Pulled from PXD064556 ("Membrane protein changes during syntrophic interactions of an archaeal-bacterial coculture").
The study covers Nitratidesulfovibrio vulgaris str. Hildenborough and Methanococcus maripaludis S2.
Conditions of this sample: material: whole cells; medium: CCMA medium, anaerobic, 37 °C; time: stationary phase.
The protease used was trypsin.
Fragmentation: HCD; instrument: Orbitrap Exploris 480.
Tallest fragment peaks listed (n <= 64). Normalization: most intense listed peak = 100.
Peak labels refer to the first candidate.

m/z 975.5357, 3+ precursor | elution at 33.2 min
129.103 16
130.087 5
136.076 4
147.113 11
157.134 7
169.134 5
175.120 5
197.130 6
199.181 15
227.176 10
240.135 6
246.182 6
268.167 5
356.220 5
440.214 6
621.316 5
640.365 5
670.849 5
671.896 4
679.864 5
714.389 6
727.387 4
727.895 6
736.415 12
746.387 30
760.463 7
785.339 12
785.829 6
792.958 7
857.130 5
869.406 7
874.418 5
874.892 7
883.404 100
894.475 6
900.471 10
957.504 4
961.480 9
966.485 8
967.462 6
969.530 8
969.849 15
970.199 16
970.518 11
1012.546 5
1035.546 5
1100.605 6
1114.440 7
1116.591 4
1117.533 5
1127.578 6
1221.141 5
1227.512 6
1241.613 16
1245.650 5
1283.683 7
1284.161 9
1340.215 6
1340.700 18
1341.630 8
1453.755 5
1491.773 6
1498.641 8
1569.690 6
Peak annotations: y1-H2O (129.103), y1-NH3 (130.087), y1 (147.113), a2 (199.181), b2 (227.176), y2 (246.182), b3 (356.220), y11^2 (621.316), y12^2 (670.849), b11^2 (671.896), y13^2 (727.387), b12-NH3^2 (727.895), b12^2 (736.415), y7 (760.463), b13^2 (792.958), y22^3 (857.130), y17^2 (969.530), prec-NH3^3 (969.849), y9 (1012.546), y10 (1127.578), y21^2 (1221.141), y11 (1241.613), b22^2 (1283.683), b23^2 (1340.215), y12 (1340.700), y13 (1453.755)
Putative IDs:
1. IIEKNKNFIELELVNDDHSLSNLVK 99%
PTMs: none
Formula: C130H214N34O42
Calculated monoisotopic mass: 2923.5655 Da
Intensity explained: 37%
Cleavages seen: 14 of 24
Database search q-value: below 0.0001
Protein match: DNA-directed RNA polymerase subunit Rpo11 (rpo11, Q6M0K9)
Residues: 6-30
Precursor neutral mass: 2923.585 Da
Order not fixed by the main ion series: N5-F8, I9-L11, D17-H18, S19-N22